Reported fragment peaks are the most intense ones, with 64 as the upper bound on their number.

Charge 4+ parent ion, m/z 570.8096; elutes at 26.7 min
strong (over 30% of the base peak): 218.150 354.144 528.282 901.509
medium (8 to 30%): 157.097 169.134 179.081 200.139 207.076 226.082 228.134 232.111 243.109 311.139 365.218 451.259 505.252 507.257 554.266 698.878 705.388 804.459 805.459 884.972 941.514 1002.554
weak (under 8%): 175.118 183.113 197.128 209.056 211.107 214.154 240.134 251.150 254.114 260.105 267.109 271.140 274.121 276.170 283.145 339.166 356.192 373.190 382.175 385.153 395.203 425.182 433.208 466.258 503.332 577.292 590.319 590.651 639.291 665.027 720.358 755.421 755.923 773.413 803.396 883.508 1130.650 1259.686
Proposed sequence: (carb)-LNQLC(cam)VLHEKTPVSDRVTK
Assignment confidence: confident
Close rivals: nothing close
Error: +1.6 ppm
Explained intensity: 31%
Backbone bonds with an ion: 13 of 18
Protein match: Albumin (ALB, P02768)
Residues: 481-499
Protein's organism: Homo sapiens
Precursor neutral mass: 2279.209 Da
Residues the ladder does not order: C5-V6, S14-D15, R16-K19
Annotation: b1 at 157.097 | b2-NH3 at 254.114 | b2 at 271.140 | int NQL at 356.192 | int LC(cam)V at 373.190 | b3-NH3 at 382.175 | int HEK at 395.203 | y8²⁺ at 451.259 | y12³⁺ at 466.258 | y4 at 503.332 | y15³⁺ at 590.319 | y15³⁺ M+1 at 590.651 | y12²⁺ at 698.878 | y6 at 705.388 | y13²⁺ at 755.421 | y13²⁺ M+1 at 755.923 | y7 at 804.459 | y8-H2O at 883.508 | y15²⁺ at 884.972 | y8 at 901.509 | y16²⁺ at 941.514 | y9 at 1002.554 | y10 at 1130.650 | y11 at 1259.686

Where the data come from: The material is from Homo sapiens. Experimental condition: material: lung tissue; clinical group: lung squamous cell carcinoma tumor; method: label-free LC-MS/MS, Q Exactive, basic reversed-phase fractionation; fraction: bRPLC fraction 03. Note that fragmentation was by HCD.